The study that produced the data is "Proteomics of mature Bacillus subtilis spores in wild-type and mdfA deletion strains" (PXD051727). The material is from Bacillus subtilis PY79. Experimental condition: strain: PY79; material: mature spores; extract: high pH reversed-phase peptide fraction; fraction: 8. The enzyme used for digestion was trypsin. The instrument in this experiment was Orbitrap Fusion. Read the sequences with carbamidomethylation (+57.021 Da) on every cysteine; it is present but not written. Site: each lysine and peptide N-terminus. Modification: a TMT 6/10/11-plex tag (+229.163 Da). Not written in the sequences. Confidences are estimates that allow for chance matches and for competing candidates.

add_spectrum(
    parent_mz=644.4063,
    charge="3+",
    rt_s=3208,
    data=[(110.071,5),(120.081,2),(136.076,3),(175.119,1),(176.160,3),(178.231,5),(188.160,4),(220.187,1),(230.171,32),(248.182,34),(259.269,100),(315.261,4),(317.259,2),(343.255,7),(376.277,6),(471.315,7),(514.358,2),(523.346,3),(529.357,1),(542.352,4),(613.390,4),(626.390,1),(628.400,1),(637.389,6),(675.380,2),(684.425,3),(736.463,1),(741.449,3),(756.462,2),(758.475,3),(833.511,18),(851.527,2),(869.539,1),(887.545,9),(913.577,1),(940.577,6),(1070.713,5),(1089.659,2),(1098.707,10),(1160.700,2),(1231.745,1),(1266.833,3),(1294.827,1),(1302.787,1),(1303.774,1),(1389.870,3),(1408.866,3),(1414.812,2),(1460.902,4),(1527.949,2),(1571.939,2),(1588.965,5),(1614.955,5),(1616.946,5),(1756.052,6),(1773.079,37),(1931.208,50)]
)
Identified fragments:
- y1 +K, 376.277
- y2 +F, 523.346
- y3 +N, 637.389
- y4 +V, 736.463
- y5 +P, 833.511
- y9, 1389.870
- y10 +A, 1460.902
- y11 +Q, 1588.965
- b1 +L, 343.255
- b2 +Q, 471.315
- b3 +A, 542.352
- b4 +A, 613.390
- b5 +A, 684.425
- b6 +G, 741.449
- b7 +K, 1098.707
- b9 +PV, 1294.827
- b10 +N, 1408.866
- y11-NH3, 1571.939
- a1, 315.261
- a3, 514.358
- a7, 1070.713
- a9, 1266.833
- p, 1931.208
- Imm-F, 120.081
- whole tag, 230.171
Shortlist:
1. LQAAAGKPVNFK (secure, 99%)
Matched intensity: 43%
Bonds covered: 11 of 11
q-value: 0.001
Specificity: one end was not made by the enzyme
Stretches of unproven order: none